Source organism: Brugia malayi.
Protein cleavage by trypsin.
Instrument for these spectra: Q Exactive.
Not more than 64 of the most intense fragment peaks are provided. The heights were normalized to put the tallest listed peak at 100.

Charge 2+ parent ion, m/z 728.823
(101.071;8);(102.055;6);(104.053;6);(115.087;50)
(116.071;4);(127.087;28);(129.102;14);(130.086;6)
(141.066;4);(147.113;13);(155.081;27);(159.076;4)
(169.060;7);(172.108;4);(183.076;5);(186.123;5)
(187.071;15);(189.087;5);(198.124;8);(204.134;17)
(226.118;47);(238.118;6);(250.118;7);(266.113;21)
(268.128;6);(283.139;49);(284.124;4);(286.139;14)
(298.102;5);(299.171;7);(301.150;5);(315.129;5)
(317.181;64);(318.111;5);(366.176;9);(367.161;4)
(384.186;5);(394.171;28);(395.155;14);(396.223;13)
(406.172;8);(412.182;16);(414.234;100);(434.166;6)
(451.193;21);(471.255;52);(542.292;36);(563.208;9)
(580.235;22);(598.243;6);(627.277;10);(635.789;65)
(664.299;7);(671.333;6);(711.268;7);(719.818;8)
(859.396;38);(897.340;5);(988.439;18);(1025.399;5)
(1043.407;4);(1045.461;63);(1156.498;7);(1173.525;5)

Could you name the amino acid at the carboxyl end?
K, that is, lysine.

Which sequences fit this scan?
EGPQGEMGEAGPP(+15.99)GK
Probability correct: 0.99

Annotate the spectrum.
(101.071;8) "imm. Q";(102.055;6) "a1";(104.053;6) "imm. M";(115.087;50) "?"
(116.071;4) "?";(127.087;28) "internal GP-CO";(129.102;14) "y1-H2O";(130.086;6) "y1-NH3"
(141.066;4) "?";(147.113;13) "y1";(155.081;27) "internal GP";(159.076;4) "a2"
(169.060;7) "b2-H2O";(172.108;4) "?";(183.076;5) "?";(186.123;5) "y2-H2O"
(187.071;15) "b2";(189.087;5) "?";(198.124;8) "internal PQ-CO";(204.134;17) "y2"
(226.118;47) "internal PQ";(238.118;6) "?";(250.118;7) "?";(266.113;21) "b3-H2O"
(268.128;6) "internal GPP(+15.99)";(283.139;49) "internal GPQ";(284.124;4) "b3";(286.139;14) "?"
(298.102;5) "?";(299.171;7) "y3-H2O";(301.150;5) "?";(315.129;5) "internal QGE"
(317.181;64) "y3";(318.111;5) "internal GEM";(366.176;9) "?";(367.161;4) "?"
(384.186;5) "a4";(394.171;28) "b4-H2O";(395.155;14) "b4-NH3";(396.223;13) "y4-H2O"
(406.172;8) "?";(412.182;16) "b4";(414.234;100) "y4";(434.166;6) "?"
(451.193;21) "b5-H2O";(471.255;52) "y5";(542.292;36) "y6";(563.208;9) "?"
(580.235;22) "b6-H2O";(598.243;6) "b6";(627.277;10) "y13-NH3++";(635.789;65) "y13++"
(664.299;7) "y14++";(671.333;6) "y7";(711.268;7) "?";(719.818;8) "p-H2O++"
(859.396;38) "y9";(897.340;5) "b9-H2O";(988.439;18) "y10";(1025.399;5) "b11-H2O"
(1043.407;4) "b11";(1045.461;63) "y11";(1156.498;7) "y12-NH3";(1173.525;5) "y12"

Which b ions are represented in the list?
b2, b3, b4, b6 and b11.

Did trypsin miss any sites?
The peptide contains none.

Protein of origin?
Bm2854 (Bm2854, A0A0K0J7S1), residues 153 to 167.